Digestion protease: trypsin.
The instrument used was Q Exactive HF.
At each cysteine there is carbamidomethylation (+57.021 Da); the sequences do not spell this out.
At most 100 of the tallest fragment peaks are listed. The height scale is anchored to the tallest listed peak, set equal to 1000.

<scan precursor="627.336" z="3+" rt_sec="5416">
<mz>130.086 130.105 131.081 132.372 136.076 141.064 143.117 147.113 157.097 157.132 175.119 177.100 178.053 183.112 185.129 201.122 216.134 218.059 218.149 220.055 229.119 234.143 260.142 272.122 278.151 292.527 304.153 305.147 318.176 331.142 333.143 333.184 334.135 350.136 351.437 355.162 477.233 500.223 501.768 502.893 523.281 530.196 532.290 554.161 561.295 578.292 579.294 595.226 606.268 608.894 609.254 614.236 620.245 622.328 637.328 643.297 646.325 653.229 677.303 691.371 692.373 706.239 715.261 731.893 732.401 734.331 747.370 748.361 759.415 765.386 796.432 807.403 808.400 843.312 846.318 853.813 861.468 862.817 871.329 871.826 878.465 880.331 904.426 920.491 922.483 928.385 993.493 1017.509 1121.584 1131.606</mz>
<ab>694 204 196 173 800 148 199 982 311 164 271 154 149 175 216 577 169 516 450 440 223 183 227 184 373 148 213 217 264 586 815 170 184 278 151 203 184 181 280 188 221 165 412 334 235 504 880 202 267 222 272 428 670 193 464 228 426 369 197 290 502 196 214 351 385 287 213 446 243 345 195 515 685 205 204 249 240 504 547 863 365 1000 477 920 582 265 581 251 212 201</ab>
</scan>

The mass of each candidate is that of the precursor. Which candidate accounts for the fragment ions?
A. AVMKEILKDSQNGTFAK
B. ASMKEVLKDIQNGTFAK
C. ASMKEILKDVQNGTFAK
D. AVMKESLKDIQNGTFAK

ASMKEVLKDIQNGTFAK (B). Count of matched b and y ions: 7 for A, 16 for B, 9 for C and 14 for D.

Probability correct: 0.99
What each peak is:
- 147.113: y1
- 218.149: y2
- 183.112: y3(2+)
- 523.281: y5
- 637.328: y6
- 765.386: y7
- 878.465: y8
- 993.493: y9
- 1121.584: y10
- 561.295: y10(2+)
- 731.893: y13(2+)
- 861.468: y15(2+)
- 646.325: b6
- 759.415: b7
- 501.768: b9(2+)
- 622.328: b11(2+)
- 130.086: y1-17
- 201.122: y2-17
- 747.370: y7-18
- 748.361: y7-17
- 141.064: b2-18
- 131.081: a2
- 732.401: y13(2+) iso1